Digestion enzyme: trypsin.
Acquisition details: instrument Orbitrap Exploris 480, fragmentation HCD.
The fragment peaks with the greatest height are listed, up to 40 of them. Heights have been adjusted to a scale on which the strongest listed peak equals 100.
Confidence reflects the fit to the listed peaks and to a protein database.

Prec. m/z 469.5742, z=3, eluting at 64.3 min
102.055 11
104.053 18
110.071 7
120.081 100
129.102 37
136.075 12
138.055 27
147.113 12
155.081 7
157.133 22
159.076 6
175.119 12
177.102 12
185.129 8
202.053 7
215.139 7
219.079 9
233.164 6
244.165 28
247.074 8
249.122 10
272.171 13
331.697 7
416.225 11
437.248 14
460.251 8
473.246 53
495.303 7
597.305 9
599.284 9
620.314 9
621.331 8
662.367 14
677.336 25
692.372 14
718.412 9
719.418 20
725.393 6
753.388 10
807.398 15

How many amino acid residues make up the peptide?
Its length is 13 residues.

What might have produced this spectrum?
1. ELKDMIGFGGSPR [high, 99%]

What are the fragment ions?
102.055	a1
104.053	Imm-M
120.081	Imm-F
175.119	y1
215.139	a2
219.079	int. DM-CO
247.074	int. DM
272.171	y2
416.225	y4
473.246	y5
599.284	b5-H2O
620.314	y6
677.336	y7

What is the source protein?
Magnesium chelatase, subunit I (BT_0910, Q8A9A5, Bacteroides thetaiotaomicron), residues 254 to 266 (other genes whose proteins hold it: 7).

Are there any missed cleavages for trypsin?
1 skipped, after K3.

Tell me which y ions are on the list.
y1, y2, y4, y5, y6 and y7.